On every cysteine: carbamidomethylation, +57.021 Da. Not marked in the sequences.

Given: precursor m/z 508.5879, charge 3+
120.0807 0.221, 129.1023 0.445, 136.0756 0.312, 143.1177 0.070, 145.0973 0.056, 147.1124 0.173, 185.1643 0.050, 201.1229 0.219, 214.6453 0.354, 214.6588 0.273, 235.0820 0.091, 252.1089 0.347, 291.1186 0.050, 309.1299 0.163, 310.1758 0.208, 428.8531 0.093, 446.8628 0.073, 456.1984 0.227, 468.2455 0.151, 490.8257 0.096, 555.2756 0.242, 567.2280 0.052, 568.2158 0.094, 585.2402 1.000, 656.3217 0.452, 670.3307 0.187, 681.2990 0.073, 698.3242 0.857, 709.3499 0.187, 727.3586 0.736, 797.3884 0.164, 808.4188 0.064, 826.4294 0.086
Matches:
- NHGFEIVATSGTYK (prob. 99%)
Modifications: none | Chemical formula: C68H102N18O22 | Calculated monoisotopic mass: 1522.7416 Da | Bonds covered: 11 of 13 | Protein match: Carbamoyl phosphate synthase large chain (carB, B9L7I5) | Protein positions: 983-996
Peak annotations:
* 147.1124 = y1
* 310.1758 = y2
* 468.2455 = y4
* 555.2756 = y5
* 656.3217 = y6
* 727.3586 = y7
* 826.4294 = y8
* 252.1089 = b2
* 309.1299 = b3
* 456.1984 = b4
* 585.2402 = b5
* 698.3242 = b6
* 797.3884 = b7
* 129.1023 = y1-H2O
* 709.3499 = y7-H2O
* 808.4188 = y8-H2O
* 235.0820 = b2-NH3
* 291.1186 = b3-H2O
* 567.2280 = b5-H2O
* 568.2158 = b5-NH3
* 681.2990 = b6-NH3
* 670.3307 = a6
* 120.0807 = F immonium
* 136.0756 = Y immonium

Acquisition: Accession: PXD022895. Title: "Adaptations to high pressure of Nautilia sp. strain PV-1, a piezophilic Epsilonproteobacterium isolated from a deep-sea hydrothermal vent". Organism of origin: Nautilia sp. PV-1. The study examines how hydrostatic pressure affects protein expression in a piezophilic, thermophilic, chemolithoautotrophic deep-sea vent bacterium. Cells were grown in a high-pressure continuous culture at high pressure (20 MPa) and low pressure, and in low-pressure batch culture, and compared by label-free spectral-counting proteomics with two biological and two technical replicates. Cells lysed in Laemmli buffer with sonication and urea, SDS-PAGE gel bands trypsin-digested, peptides desalted on a precolumn and separated on a 75 µm nano column; label-free spectral counting on Q Exactive HF with nanoelectrospray. Sample details: strain: PV-1; material: cells; genome: NZ_CP026530. The digestion used trypsin. The measurements were made on Q Exactive HF.